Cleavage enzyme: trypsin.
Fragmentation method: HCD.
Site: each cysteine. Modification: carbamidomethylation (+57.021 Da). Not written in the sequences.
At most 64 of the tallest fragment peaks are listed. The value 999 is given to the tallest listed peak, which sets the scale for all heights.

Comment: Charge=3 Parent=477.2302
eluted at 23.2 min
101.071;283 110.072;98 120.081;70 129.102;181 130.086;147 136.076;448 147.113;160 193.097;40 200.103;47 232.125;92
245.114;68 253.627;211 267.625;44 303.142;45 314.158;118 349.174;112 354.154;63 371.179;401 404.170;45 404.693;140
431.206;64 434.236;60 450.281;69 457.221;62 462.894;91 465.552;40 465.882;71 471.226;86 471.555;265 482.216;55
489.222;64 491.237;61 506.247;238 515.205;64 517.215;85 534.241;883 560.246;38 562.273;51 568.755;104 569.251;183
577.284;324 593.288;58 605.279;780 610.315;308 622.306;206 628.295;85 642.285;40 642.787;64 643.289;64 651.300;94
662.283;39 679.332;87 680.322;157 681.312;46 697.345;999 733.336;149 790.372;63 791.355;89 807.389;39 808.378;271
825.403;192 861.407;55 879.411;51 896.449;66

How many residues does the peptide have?
Residue count: 11.

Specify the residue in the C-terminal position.
Lysine, written K.

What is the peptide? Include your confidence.
- (carb)-NRGYAQSCRFK - 99%

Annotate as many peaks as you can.
147.113 [y1], 450.281 [y3], 610.315 [y4], 697.345 [y5], 349.174 [y5^2+], 825.403 [y6], 896.449 [y7], 314.158 [b2], 371.179 [b3], 534.241 [b4], 267.625 [b4^2+], 605.279 [b5], 303.142 [b5^2+], 733.336 [b6], 568.755 [b9^2+], 642.285 [b10^2+], 129.102 [y1-H2O], 130.086 [y1-NH3], 593.288 [y4-NH3], 679.332 [y5-H2O], 680.322 [y5-NH3], 807.389 [y6-H2O], 808.378 [y6-NH3], 404.693 [y6-NH3^2+], 879.411 [y7-NH3], 354.154 [b3-NH3], 517.215 [b4-NH3], 560.246 [b9-NH3^2+], 506.247 [a4], 577.284 [a5], 471.226 [precursor-H2O^3+], 471.555 [precursor-NH3^3+], 200.103 [int(AQ)], 404.170 [int(SCR)], 101.071 [imm(Q)], 120.081 [imm(F)], 136.076 [imm(Y)]